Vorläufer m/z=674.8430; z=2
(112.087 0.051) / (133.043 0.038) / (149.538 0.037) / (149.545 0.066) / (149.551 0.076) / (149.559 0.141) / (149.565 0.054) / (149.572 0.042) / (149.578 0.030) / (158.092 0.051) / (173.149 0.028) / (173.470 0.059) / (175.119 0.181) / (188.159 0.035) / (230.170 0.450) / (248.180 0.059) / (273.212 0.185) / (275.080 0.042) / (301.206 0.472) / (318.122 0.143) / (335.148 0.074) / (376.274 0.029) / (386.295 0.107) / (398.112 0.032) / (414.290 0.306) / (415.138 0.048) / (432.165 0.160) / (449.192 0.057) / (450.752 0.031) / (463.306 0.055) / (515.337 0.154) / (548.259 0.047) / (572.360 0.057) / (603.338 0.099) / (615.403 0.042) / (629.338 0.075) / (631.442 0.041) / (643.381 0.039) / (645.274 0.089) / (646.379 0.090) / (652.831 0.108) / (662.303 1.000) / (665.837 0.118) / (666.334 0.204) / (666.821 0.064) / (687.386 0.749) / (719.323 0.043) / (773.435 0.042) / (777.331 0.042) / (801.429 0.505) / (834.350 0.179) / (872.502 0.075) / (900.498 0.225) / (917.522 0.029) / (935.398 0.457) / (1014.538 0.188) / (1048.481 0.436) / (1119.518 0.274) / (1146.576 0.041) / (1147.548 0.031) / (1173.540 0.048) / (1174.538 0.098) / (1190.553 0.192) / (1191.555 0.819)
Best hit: [TMT6plex]-AITGDNVNC[Carbamidomethyl]R (0.99)
Chemical formula: C51[13C]4H94N17[15N]O19S
Theoretical neutral mass: 1347.6768 Da
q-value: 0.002
Protein: SH3b domain-containing protein (CTHT_0004310, G0RZV2)
Location: 20-29
Protein's organism: Chaetomium thermophilum
Measured neutral mass: 1347.671 Da
Termini: one end was not made by the enzyme
Residues the ladder does not order: none
Assignments:
ion	m/z
y1	175.119
y2	335.148
y3	449.192
y4	548.259
y5	662.303
y6	777.331
y7	834.350
y8	935.398
y9	1048.481
b1	301.206
b2	414.290
b3	515.337
b4	572.360
b5	687.386
b6	801.429
b7	900.498
b8	1014.538
y1-NH3	158.092
y2-NH3	318.122
y3-NH3	432.165
y5-NH3	645.274
a1	273.212
a2	386.295
a6	773.435
a7	872.502
precursor-H2O^2	665.837
precursor-NH3^2	666.334
internal-NC[Carbamidomethyl]	275.080
imm. R-NH3	112.087
imm. C(cam)	133.043
intact tag	230.170

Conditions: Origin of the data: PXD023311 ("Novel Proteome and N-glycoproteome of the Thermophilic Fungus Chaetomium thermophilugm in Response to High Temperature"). Sampled organism(s): Thermochaetoides thermophila. The sample: strain: CGMCC 3.17990; material: mycelium; medium: CCM medium; time: 3 days growth; temperature: 30, 50 and 55 °C mixed in one TMT set; fraction: 16. Protein cleavage by trypsin. The fragmentation method was HCD, and the measurements were made on Q Exactive Plus.